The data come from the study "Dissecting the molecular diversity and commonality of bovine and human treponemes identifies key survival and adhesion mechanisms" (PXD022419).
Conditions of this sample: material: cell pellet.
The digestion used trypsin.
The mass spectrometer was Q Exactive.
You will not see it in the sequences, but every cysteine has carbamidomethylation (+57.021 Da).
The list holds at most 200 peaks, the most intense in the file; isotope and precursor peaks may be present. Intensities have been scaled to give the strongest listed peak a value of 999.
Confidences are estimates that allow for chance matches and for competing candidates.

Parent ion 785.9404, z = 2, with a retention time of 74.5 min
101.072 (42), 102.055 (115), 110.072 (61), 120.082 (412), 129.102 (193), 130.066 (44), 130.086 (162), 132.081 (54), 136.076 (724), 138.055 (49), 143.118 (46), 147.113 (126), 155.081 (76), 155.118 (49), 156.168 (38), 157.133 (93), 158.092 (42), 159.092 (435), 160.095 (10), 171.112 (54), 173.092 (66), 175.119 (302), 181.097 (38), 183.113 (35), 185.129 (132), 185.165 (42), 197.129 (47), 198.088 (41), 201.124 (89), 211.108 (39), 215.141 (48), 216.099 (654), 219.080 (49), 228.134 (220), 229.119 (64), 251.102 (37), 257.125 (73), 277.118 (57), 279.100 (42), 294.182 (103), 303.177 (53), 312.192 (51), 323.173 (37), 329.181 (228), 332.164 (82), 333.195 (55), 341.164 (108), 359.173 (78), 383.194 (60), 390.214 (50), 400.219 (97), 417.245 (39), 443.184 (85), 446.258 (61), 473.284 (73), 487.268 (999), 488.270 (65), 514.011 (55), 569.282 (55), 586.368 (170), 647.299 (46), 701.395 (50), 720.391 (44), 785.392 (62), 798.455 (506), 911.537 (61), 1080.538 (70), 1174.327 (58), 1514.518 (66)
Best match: TNLAM[+15.9949]LIPTLPGWK
Match confidence: 50%
Alternative assignments: TNLAM[+15.9949]LIPTIPGWK (confidence 50%)
Observed mass: 1569.866 Da
Peak identities for the first candidate: 129.102 [y(1)-H2O], 130.086 [y(1)-NH3], 147.113 [y(1)], 155.081 [PG internal], 157.133 [LA-CO internal], 159.092 [W immonium], 160.095 [W immonium M+1], 185.129 [LA internal], 197.129 [TL-H2O internal], 198.088 [b(2)-H2O], 215.141 [TL internal], 216.099 [b(2)], 219.080 [AM[+15.9949] internal], 228.134 [NL internal], 294.182 [IPT-H2O internal], 312.192 [IPT internal], 329.181 [b(3)], 332.164 [LAM[+15.9949] internal], 333.195 [y(2)], 341.164 [PGW internal], 383.194 [b(4)-NH3], 390.214 [y(3)], 400.219 [b(4)], 487.268 [y(4)], 488.270 [y(4) M+1], 701.395 [y(6)], 798.455 [y(7)], 911.537 [y(8)]